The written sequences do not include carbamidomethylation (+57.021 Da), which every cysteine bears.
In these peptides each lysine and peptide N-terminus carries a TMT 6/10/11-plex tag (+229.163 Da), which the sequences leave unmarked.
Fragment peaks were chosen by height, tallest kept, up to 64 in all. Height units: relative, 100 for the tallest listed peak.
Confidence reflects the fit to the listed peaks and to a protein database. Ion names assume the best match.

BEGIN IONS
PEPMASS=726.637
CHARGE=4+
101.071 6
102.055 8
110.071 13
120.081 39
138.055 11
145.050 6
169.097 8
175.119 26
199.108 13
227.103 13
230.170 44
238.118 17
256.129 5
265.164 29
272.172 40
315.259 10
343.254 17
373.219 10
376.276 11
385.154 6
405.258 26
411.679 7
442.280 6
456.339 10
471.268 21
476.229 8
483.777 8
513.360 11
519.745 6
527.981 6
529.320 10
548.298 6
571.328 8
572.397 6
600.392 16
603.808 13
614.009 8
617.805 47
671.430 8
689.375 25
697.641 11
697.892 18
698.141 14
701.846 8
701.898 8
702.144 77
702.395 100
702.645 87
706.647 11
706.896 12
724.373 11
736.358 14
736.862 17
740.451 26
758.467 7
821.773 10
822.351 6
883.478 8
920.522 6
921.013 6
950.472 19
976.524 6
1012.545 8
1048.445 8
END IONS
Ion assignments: 175.119 y1 +R, 373.219 y3 +PT, 529.320 y4 +R, 265.164 y4^2, 442.280 y9^3, 527.981 y11^3 +QE, 614.009 y13^3 +EE, 689.375 y15^3 +PE, 343.254 b1 +I, 456.339 b2 +L, 513.360 b3 +G, 600.392 b4 +S, 671.430 b5 +A, 976.524 y14-17^2, 740.451 b6-98, 315.259 a1, 572.397 a4, 702.144 prec-98^4, 101.071 immonium Q, 102.055 immonium E, 230.170 intact tag, 702.395 prec-98^4 M+1, 702.645 prec-98^4 M+2
Candidates:
  ILGSAS[Phospho]PEEEQEKPILDRPTR (confidence 0.99)
Modifications: phosphorylation on S6
Share of listed intensity explained: 51%
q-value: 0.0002
Protein match: SUZ RNA-binding domain-containing (Szrd1, Q5XIA2)
Residues: 102-122
Neutral mass: 2902.519 Da

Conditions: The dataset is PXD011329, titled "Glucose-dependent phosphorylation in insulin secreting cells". Species sampled: Rattus norvegicus. The study asks how glucose stimulation changes protein phosphorylation and kinase activity over time in insulin-secreting rat beta-cells. INS-1E cells were exposed to high glucose (16.7 mM) or kept at low glucose (2.5 mM) for 5, 30 and 60 min. Samples were TMT10plex-multiplexed, so each run holds several conditions, and both phospho-enriched and non-enriched fractions were analysed. Digestion enzyme: trypsin. Instrument of acquisition: LTQ Orbitrap Elite.